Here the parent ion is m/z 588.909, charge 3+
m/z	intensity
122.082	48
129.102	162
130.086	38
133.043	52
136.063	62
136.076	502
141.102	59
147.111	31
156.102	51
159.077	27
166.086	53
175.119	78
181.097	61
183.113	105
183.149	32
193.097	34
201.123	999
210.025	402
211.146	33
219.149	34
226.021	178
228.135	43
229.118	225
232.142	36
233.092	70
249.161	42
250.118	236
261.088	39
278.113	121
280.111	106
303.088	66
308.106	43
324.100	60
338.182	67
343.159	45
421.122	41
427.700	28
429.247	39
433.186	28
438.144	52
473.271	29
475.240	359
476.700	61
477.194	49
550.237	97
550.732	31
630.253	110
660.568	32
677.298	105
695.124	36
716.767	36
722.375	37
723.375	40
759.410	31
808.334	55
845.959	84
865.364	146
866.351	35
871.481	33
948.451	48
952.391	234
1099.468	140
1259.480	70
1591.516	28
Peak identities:
  338.182 y(2)
  475.240 y(3)
  677.298 y(5)
  808.334 y(6)
  865.364 y(7)
  433.186 y(7)^2
  952.391 y(8)
  476.700 y(8)^2
  1099.468 y(9)
  550.237 y(9)^2
  1259.480 y(10)
  630.253 y(10)^2
  229.118 b(2)
  343.159 b(3)
  201.123 a(2)
  228.135 internal LN
  250.118 internal NY-28
  278.113 internal NY
  280.111 internal C[Carbamidomethyl]F-28
  308.106 internal C[Carbamidomethyl]F
  324.100 internal YC[Carbamidomethyl]
  438.144 internal NYC[Carbamidomethyl]
  133.043 C(cam) immonium
  136.076 Y immonium
Proposed sequence: DLNYC[Carbamidomethyl]FSGMSDHRY (0.99)
Molecular formula: C75H105N21O25S2; Theoretical neutral mass: 1763.7032 Da; Explained intensity: 62%; Bonds covered: 10 of 13; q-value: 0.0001; Neutral mass: 1763.705 Da; Specificity: one end was not made by the enzyme; Order taken from the database: D1-L2, S10-D11, R13-Y14

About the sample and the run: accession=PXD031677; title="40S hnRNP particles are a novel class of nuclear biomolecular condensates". The sample comes from Homo sapiens. Peptides were produced with trypsin as the protease.